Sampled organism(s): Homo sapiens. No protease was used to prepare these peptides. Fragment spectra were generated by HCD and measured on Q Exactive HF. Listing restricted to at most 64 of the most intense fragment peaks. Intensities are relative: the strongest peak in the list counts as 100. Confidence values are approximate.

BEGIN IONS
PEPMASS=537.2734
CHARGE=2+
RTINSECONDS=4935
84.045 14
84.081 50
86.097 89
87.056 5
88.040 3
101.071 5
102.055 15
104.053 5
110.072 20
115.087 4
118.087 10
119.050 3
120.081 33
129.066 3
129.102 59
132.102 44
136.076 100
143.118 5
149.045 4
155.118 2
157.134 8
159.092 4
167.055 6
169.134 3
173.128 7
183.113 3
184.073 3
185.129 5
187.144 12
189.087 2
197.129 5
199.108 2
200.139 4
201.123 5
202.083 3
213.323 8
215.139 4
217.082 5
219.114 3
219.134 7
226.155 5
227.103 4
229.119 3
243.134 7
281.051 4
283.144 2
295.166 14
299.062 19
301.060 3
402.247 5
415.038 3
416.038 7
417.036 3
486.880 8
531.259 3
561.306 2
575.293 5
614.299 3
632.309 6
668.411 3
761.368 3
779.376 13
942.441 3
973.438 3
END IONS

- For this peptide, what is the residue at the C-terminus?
  Leucine or isoleucine, symbol L/I.

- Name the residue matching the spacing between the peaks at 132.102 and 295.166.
  The match is tyrosine (Y): gap 163.064, residue mass 163.063.

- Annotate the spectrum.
  132.102 is y1 +L, 295.166 is y2 +Y, 200.139 is b2 +KA, 531.259 is b5 +MAE, 632.309 is b6 +T, 779.376 is b7 +F, 942.441 is b8 +Y, 183.113 is b2-NH3, 614.299 is b6-H2O, 761.368 is b7-H2O, 84.045 is immonium E-H2O, 84.081 is immonium K-NH3, 86.097 is immonium L/I, 102.055 is immonium E, 104.053 is immonium M, 120.081 is immonium F, 136.076 is immonium Y

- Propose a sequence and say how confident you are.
  KAMAETFYL
Confidence: 0.99
Other possibilities: n/a

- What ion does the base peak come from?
  The m/z 136.076 peak is immonium Y, meaning the immonium ion of tyrosine.

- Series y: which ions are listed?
  y1 and y2.

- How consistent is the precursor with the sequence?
  The theoretical m/z is 537.2704, which gives an error of +5.5 ppm.